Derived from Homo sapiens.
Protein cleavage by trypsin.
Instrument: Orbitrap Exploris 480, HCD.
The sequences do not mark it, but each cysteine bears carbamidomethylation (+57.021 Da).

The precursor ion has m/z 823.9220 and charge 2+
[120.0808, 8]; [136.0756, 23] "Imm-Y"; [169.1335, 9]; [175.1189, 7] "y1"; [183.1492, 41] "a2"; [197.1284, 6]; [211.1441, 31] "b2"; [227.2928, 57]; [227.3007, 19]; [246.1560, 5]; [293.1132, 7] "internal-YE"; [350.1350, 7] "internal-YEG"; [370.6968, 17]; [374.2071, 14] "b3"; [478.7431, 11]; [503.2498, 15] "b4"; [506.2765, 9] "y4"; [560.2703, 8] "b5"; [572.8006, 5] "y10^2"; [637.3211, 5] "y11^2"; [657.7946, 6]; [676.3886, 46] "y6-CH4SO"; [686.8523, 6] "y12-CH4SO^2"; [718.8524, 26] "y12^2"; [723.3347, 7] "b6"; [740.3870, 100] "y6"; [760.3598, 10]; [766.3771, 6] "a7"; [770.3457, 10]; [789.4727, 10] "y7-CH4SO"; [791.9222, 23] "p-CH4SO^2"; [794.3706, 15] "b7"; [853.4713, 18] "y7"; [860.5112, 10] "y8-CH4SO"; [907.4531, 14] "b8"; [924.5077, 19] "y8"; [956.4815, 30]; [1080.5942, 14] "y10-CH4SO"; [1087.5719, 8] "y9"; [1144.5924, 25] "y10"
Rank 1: PIYEGYALPHAIM(ox)R - very strong, 98%
Mass error: +0.5 ppm; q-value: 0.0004; Order not shown by the fragments: P1-I2, P9-H10, A11-M13